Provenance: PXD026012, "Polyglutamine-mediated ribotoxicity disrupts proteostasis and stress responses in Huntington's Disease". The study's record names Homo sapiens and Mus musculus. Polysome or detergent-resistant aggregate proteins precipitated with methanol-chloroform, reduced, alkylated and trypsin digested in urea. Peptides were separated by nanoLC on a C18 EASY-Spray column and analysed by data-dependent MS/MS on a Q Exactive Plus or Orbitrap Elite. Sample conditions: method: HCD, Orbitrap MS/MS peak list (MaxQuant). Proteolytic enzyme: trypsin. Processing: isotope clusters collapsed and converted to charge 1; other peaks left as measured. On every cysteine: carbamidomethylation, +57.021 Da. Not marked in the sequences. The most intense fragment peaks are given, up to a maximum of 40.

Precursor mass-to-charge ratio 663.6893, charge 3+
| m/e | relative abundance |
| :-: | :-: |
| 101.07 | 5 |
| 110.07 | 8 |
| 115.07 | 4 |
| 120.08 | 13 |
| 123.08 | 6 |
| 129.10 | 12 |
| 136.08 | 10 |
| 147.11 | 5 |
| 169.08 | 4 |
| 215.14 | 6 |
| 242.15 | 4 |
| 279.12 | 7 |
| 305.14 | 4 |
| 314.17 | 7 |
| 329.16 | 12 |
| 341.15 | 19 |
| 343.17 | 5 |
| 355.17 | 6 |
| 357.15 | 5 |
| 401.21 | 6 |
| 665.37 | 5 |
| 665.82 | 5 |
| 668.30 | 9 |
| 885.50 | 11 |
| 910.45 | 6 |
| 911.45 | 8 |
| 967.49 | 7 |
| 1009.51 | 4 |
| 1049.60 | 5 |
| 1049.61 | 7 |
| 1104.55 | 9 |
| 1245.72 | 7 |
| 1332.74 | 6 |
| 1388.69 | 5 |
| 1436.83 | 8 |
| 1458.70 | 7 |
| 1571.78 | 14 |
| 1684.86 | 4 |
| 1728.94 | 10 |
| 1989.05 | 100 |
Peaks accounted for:
147.11: y1 +K
885.50: y8
967.49: b8
1104.55: b9 +H
665.82: b11++ +PE
1458.70: b12 +Q
1571.78: b13 +L
1684.86: b14 +I
129.10: y1-H2O
1989.05: parent
101.07: imm Q
110.07: imm H
120.08: imm F
136.08: imm Y
Peptide candidates:
- TGTYRQLFHPEQLITGK (fairly high)
Modifications: none
Precursor mass error: -0.9 ppm
Matched intensity: 55%
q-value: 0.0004
Order not shown by the fragments: T1-F8, P10-E11, T15-G16